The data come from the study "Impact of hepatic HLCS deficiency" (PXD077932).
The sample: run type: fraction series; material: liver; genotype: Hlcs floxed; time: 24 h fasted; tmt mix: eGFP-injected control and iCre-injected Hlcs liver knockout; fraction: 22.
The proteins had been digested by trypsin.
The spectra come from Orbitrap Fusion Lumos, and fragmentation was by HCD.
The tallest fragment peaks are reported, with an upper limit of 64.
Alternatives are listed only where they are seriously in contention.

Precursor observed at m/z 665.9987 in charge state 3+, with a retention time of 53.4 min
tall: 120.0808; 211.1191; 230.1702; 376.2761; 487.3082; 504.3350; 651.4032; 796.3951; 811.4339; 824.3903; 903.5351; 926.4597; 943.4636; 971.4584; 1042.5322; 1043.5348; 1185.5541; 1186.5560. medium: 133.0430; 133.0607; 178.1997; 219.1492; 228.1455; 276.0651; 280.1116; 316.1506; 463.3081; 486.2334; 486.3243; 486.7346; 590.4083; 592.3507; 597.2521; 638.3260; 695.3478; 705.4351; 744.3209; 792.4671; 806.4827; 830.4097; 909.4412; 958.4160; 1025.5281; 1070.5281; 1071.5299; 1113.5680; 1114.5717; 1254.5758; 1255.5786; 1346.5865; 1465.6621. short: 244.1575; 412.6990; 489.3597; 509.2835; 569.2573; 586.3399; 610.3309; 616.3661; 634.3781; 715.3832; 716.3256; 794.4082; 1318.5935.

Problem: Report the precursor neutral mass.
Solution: It comes to 1994.974 Da, via (m/z − 1.00728) × 3.

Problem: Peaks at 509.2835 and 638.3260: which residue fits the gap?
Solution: Between the peaks lies a gap of 129.0425, matching glutamate (E), for which the residue mass is 129.0426.

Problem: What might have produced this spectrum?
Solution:
1) ARPPSEGEFVDC(cam)FQK(tmt), probability 0.99

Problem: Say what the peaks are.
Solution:
376.2761 → y(1)
824.3903 → b(8)
504.3350 → y(2)
120.0808 → immonium F
651.4032 → y(3)
971.4584 → b(9)
926.4597 → y(5)
1185.5541 → b(11)
943.4636 → a(9)
487.3082 → y(2)-NH3
211.1191 → b(2)-NH3
230.1702 → tag ion
796.3951 → a(8)
1043.5348 → a(10) iso1
811.4339 → y(4)
1042.5322 → a(10)
228.1455 → b(2)
638.3260 → b(6)
695.3478 → b(7)
133.0430 → immonium C(cam)
276.0651 → internal DC(cam)
597.2521 → internal PPSEGE
486.3243 → y(2)-H2O
1070.5281 → b(10)
486.7346 → b(9)^2 iso1
486.2334 → b(9)^2
1025.5281 → y(6)
909.4412 → y(5)-NH3
412.6990 → b(8)^2
610.3309 → a(6)
244.1575 → y(2)-NH3^2
634.3781 → y(3)-NH3
509.2835 → b(5)
794.4082 → y(4)-NH3

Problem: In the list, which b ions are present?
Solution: b2, b5, b6, b7, b8, b9, b10 and b11.

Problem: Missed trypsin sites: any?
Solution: Zero.